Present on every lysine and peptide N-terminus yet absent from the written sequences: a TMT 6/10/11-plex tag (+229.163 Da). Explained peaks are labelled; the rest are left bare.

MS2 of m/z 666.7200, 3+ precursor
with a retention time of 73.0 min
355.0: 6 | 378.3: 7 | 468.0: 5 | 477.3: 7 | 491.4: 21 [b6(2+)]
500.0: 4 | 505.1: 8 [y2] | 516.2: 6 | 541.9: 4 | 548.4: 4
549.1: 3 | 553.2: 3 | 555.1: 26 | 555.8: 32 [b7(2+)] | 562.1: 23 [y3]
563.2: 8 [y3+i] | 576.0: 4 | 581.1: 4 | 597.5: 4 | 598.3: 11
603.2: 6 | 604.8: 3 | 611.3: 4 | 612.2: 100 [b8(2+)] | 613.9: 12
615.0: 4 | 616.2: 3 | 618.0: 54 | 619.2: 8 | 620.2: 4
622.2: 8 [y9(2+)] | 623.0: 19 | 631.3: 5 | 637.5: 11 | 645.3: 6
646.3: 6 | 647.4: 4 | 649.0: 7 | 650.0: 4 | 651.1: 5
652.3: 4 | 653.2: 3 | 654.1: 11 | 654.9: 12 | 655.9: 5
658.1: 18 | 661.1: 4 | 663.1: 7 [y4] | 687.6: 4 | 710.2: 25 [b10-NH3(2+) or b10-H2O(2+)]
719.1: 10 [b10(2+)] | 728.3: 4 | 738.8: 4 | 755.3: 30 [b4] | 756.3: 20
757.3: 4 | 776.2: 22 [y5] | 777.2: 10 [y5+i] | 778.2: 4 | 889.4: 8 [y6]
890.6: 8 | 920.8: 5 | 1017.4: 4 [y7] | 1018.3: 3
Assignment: QLFHPEQLITGKE
ID confidence: 80%
Alternatives: QIFHPEQLITGKE 15%
These differ only by I and L, which have the same mass.

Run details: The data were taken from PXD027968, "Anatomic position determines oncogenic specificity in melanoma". Origin (species): Homo sapiens. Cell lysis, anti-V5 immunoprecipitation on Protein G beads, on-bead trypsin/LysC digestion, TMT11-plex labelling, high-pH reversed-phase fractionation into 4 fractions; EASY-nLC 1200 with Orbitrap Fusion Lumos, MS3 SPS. Conditions of this sample: strain: WM3918; material: melanoma cells; genotype: CRKL overexpression; extract: anti-V5 immunoprecipitation; multiplexed groups: V5-tagged CRKL bait (6 replicates) and untagged CRKL control (5 replicates). Digest: trypsin. Instrument used: Orbitrap Fusion Lumos. Fragmentation used: CID. Fragment m/z values are accurate only to about 0.5.